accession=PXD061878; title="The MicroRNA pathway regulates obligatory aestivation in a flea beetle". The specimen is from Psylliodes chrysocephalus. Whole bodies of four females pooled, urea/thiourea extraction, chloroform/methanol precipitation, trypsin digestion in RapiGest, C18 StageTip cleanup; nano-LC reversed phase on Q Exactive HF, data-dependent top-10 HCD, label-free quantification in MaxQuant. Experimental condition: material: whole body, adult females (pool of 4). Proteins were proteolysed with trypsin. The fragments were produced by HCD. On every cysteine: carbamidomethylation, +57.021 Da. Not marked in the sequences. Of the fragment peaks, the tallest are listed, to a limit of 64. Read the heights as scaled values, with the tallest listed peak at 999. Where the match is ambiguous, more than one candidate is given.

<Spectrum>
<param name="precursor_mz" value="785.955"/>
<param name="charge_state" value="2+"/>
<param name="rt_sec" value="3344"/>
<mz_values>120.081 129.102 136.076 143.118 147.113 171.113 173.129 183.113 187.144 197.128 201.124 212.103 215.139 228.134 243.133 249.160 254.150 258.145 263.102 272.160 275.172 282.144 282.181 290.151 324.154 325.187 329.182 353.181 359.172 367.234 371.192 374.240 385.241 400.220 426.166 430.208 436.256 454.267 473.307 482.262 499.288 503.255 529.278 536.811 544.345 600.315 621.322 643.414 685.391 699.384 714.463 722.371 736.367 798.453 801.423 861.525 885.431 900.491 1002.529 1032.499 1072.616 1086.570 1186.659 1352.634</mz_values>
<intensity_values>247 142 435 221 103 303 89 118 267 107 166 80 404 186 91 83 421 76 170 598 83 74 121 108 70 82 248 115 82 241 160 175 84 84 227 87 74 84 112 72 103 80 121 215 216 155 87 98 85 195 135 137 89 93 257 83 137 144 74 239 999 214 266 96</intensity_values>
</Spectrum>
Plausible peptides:
1. AVTLNPNFAVAVVQK (very strong, 99%)
PTMs: none
Calculated monoisotopic mass: 1569.8879 Da
Share of listed intensity explained: 64%
Bonds covered: 11 of 14
From protein: Mitochondrial import receptor subunit TOM70 (PSYICH_LOCUS605, A0A9P0G6I2)
Residues: 360-374
Protein's organism: Psylliodes chrysocephalus
Explained peaks: 120.081: imm F | 129.102: y1-H2O | 143.118: a2 | 147.113: y1 | 171.113: b2 | 173.129: internal-VT-CO | 183.113: internal-VT-H2O | 187.144: internal-TL-CO | 197.128: internal-TL-H2O | 201.124: internal-VT | 212.103: internal-NP | 215.139: internal-TL | 228.134: internal-LN | 254.150: b3-H2O | 258.145: y2-NH3 | 272.160: b3 | 275.172: y2 | 325.187: internal-LNP | 329.182: internal-TLN | 359.172: internal-PNF | 367.234: b4-H2O | 374.240: y3 | 385.241: b4 | 430.208: internal-PNFA | 473.307: y4 | 482.262: b5-NH3 | 499.288: b5 | 529.278: internal-PNFAV | 536.811: y10²⁺ | 544.345: y5 | 600.315: internal-PNFAVA | 643.414: y6 | 861.525: y8 | 1072.616: y10 | 1186.659: y11